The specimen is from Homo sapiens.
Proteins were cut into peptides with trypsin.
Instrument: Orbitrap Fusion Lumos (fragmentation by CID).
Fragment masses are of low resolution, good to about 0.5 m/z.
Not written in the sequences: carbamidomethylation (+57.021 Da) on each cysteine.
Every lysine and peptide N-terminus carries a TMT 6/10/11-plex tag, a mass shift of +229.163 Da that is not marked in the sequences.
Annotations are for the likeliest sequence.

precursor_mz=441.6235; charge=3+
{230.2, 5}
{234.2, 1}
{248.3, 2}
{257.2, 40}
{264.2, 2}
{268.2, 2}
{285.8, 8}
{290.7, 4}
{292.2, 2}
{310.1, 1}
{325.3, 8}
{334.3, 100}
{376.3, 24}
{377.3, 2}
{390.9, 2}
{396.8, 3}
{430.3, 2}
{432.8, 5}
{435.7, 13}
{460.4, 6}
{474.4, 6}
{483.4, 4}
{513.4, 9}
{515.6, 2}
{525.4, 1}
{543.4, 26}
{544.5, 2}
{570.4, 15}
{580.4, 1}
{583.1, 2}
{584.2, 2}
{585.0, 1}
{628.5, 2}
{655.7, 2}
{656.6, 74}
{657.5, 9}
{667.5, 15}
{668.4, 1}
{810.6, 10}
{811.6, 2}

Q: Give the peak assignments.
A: 376.3 = y(1) +K | 513.4 = y(2) +H | 257.2 = y(2)++ | 570.4 = y(3) +G | 285.8 = y(3)++ | 667.5 = y(4) +P | 334.3 = y(4)++ | 390.9 = y(5)++ +L | 543.4 = b(3) +LSL | 656.6 = b(4) +L | 810.6 = b(6) +PG | 474.4 = b(7)++ +H | 396.8 = b(6)-H2O++ | 435.7 = parent-H2O+++ | 544.5 = b(3) isotope | 657.5 = b(4) isotope | 668.4 = y(4) isotope | 811.6 = b(6) isotope

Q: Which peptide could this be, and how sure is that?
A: LSLLPGHK - 0.99

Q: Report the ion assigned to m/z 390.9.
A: m/z 390.9 is y(5)++: the last 5 residues (LPGHK), charge 2+.

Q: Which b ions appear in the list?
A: b3, b4, b6 and b7.

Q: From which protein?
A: Protein-glucosylgalactosylhydroxylysine glucosidase (PGGHG, Q32M88), residues 669 to 676.

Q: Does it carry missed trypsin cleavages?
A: Zero.